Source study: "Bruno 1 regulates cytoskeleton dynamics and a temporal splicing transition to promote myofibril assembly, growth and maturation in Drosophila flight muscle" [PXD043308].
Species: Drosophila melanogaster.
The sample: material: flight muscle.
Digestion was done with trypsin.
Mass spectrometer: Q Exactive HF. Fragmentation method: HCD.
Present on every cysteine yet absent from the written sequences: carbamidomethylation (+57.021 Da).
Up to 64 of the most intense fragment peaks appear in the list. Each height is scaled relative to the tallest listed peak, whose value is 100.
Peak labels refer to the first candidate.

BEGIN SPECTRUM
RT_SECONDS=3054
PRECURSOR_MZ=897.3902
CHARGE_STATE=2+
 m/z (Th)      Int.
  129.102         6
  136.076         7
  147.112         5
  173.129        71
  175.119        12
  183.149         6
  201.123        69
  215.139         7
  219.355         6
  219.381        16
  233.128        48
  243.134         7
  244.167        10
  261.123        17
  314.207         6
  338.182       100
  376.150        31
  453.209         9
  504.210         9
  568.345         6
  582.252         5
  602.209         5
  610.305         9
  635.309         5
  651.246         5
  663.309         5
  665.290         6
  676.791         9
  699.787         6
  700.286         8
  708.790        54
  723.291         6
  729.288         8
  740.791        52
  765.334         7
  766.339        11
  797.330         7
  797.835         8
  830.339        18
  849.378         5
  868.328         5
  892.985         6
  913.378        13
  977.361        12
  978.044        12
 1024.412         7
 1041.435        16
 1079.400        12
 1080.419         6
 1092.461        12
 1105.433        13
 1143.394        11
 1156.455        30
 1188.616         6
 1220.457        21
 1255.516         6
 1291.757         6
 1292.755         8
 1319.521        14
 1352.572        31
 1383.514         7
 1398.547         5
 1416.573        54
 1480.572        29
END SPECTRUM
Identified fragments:
175.12  y1 +R
338.18  y2 +Y
453.21  y3 +D
582.25  y4 +E
729.29  y5 +M[Oxidation]
830.34  y6 +T
977.36  y7 +M[Oxidation]
1105.43  y8 +Q
1220.46  y9 +D
1383.51  y10 +Y
1480.57  y11 +P
740.79  y11 2+
797.33  y12 2+ +L
201.12  b2 +SL
314.21  b3 +L
665.29  y5-CH4SO
766.34  y6-CH4SO
913.38  y7-CH4SO
1041.44  y8-CH4SO
1156.46  y9-CH4SO
1319.52  y10-CH4SO
1416.57  y11-CH4SO
708.79  y11-CH4SO 2+
765.33  y12-CH4SO 2+
173.13  a2
233.13  internal PY-CO
261.12  internal PY
376.15  internal PYD
504.21  internal PYDQ
651.25  internal PYDQM[Oxidation]
136.08  immonium Y
797.84  y12 2+ M+1
Peptide: SLLPYDQM[Oxidation]TM[Oxidation]EDYR (very high, 99%)
Mass error: +0.6 ppm
Matched intensity: 75%
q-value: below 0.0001
Species: Drosophila melanogaster
Precursor neutral mass: 1792.766 Da
Residues whose order the peaks leave open: S1-L2